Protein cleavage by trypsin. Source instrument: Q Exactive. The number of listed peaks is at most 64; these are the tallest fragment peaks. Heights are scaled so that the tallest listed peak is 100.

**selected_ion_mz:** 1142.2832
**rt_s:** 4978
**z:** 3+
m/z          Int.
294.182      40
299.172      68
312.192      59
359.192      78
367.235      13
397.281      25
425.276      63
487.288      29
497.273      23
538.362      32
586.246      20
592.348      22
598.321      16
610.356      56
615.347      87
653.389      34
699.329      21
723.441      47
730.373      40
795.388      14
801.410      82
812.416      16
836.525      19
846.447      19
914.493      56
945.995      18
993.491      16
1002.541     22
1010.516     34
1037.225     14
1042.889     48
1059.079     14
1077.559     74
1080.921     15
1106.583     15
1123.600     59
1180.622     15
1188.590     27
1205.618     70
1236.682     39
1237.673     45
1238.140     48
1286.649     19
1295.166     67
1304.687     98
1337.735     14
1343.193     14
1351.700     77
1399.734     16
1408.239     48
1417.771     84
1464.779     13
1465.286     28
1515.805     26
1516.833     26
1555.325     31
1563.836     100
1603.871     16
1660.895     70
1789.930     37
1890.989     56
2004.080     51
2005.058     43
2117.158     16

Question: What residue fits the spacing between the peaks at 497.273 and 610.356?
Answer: Gap 113.083: leucine or isoleucine (L/I), residue mass 113.084.

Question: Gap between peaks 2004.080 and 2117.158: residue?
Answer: Gap of 113.078 observed, consistent with residue mass 113.084 for leucine or isoleucine (L/I).

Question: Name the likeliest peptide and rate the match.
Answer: GQIPTLLLDNNEILTEGSVIVQYIADQKPDK
Posterior probability: 0.99

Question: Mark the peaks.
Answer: 359.192 [y3] | 487.288 [y4] | 615.347 [y5] | 730.373 [y6] | 801.410 [y7] | 914.493 [y8] | 1077.559 [y9] | 1205.618 [y10] | 1304.687 [y11] | 1417.771 [y12] | 1516.833 [y13] | 1603.871 [y14] | 1660.895 [y15] | 1789.930 [y16] | 1890.989 [y17] | 945.995 [y17++] | 2004.080 [y18] | 1002.541 [y18++] | 2117.158 [y19] | 1059.079 [y19++] | 1123.600 [y20++] | 1180.622 [y21++] | 1295.166 [y23++] | 1351.700 [y24++] | 1408.239 [y25++] | 1464.779 [y26++] | 1563.836 [y28++] | 1042.889 [y28+++] | 299.172 [b3] | 497.273 [b5] | 610.356 [b6] | 723.441 [b7] | 836.525 [b8] | 598.321 [y5-NH3] | 1188.590 [y10-NH3] | 1343.193 [y24-NH3++] | 1555.325 [y28-NH3++] | 592.348 [b6-H2O] | 294.182 [int IPT-H2O] | 312.192 [int IPT] | 425.276 [int IPTL] | 538.362 [int PTLLL] | 653.389 [int PTLLLD] | 1465.286 [y26++ M+1] | 2005.058 [y18 M+1]